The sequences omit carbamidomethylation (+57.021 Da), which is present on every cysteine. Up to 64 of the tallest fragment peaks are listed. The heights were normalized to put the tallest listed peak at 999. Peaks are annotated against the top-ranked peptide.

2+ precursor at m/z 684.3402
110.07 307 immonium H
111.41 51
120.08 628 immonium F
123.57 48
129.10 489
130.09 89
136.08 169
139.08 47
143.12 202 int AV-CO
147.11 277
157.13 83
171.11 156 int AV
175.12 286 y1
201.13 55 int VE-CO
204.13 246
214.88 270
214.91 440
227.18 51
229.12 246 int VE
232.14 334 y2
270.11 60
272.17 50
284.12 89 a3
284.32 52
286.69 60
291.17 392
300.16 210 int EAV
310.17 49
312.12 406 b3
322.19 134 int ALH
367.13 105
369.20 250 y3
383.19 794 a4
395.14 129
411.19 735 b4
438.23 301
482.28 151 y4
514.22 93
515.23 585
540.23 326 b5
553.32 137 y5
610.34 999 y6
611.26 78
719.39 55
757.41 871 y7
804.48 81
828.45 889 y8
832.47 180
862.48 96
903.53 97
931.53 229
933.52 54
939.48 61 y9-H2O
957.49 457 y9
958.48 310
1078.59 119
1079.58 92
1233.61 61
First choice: [Gln->pyro-Glu]-QEAVEAFGALHGR (confidence 0.99)
Modifications: cyclisation to pyroglutamate on the N-terminus
Formula: C60H90N18O19
Calculated mass: 1366.6630 Da
Intensity explained: 61%
Backbone bonds with an ion: 10 of 12
Source protein: RRM domain-containing protein (LOC100836949, I1HJ19)
Species: Brachypodium distachyon
Neutral mass: 1366.666 Da
Order not shown by the fragments: Q1-A3

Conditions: The sample was prepared from Brachypodium distachyon. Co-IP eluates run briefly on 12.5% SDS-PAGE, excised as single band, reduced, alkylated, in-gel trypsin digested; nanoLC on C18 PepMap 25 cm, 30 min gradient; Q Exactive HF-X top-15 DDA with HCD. Sample conditions: material: leaf; health: healthy; extract: co-immunoprecipitation eluate, in-gel trypsin digest. Digestion: trypsin. The software merged each recognised isotope cluster into one peak at charge 1.